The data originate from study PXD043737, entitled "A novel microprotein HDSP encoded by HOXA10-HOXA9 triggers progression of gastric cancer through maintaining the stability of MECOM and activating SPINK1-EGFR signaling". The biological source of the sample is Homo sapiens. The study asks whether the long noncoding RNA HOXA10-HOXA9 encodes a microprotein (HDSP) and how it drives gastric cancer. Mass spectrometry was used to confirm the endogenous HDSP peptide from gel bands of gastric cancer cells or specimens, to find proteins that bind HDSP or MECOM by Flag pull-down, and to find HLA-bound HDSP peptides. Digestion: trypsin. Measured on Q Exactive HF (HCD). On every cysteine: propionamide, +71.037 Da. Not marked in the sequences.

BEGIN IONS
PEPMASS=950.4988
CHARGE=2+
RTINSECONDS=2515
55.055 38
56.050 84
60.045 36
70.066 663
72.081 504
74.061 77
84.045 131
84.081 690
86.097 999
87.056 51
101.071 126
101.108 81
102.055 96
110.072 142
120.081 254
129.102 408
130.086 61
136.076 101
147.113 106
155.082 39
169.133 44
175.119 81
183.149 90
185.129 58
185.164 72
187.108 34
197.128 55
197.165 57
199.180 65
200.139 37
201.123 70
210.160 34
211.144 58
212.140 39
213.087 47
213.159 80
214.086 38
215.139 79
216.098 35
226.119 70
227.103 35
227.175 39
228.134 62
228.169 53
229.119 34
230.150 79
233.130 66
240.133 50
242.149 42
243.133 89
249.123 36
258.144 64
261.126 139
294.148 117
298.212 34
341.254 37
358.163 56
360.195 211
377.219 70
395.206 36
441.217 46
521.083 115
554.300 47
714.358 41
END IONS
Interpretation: KVLEDVTGEEFVLFM[Oxidation]K 0.90
Modified residues: oxidation on M15
Molecular formula: C87H138N18O27S
Calculated monoisotopic mass: 1898.9700 Da
Precursor error: +6.9 ppm
Explained intensity: 55%
Protein: Apoptosis inhibitor 5 (API5, Q9BZZ5)
Taxon: Homo sapiens
What each peak is: 72.081: V immonium, 74.061: T immonium, 84.045: E-H2O immonium, 84.081: K-NH3 immonium, 86.097: L/I immonium, 101.108: a1, 102.055: E immonium, 120.081: F immonium, 129.102: y1-H2O, 130.086: y1-NH3, 147.113: y1, 210.160: b2-H2O, 211.144: b2-NH3, 228.169: b2, 230.150: y2-CH4SO, 240.133: internal VTG-H2O, 258.144: internal VTG, 294.148: y2, 341.254: b3, 358.163: internal LED, 377.219: y3-CH4SO, 441.217: y3, 554.300: y4